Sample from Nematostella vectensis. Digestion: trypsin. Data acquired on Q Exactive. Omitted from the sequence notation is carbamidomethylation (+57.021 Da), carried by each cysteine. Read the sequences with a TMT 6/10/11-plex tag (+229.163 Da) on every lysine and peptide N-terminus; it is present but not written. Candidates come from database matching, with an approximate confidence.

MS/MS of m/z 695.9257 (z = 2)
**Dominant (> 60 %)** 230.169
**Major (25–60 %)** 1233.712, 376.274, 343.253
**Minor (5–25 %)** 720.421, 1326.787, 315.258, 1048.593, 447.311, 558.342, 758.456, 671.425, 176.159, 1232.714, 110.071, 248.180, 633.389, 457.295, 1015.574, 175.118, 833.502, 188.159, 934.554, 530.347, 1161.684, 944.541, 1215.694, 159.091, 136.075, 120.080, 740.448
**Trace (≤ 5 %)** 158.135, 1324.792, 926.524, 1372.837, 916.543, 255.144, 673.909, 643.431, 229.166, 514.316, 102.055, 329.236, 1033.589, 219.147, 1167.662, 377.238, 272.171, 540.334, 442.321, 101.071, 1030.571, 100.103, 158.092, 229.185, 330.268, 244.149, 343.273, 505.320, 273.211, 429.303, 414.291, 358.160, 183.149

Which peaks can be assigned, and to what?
{"y1 +K": 376.27, "y2 +A": 447.31, "y3 +W": 633.39, "y4 +S": 720.42, "y5 +L": 833.50, "y6 +T": 934.55, "y7 +N": 1048.59, "b1 +I": 343.25, "b2 +N": 457.30, "b3 +T": 558.34, "b4 +L": 671.43, "b5 +S": 758.46, "b6 +W": 944.54, "b7 +A": 1015.57, "y6-H2O": 916.54, "b3-H2O": 540.33, "b5-H2O": 740.45, "b6-H2O": 926.52, "a1": 315.26, "a2": 429.30, "a3": 530.35, "a4": 643.43, "immonium W": 159.09, "cleaved tag": 230.17}

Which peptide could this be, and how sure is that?
1. INTLSWAK: 0.99

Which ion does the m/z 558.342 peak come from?
Ion b3 is the peak at m/z 558.342: the first 3 residues (INT), charge 1+.

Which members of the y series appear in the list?
y1, y2, y3, y4, y5, y6 and y7.

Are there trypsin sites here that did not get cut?
The peptide contains none.

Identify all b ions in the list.
b1, b2, b3, b4, b5, b6 and b7.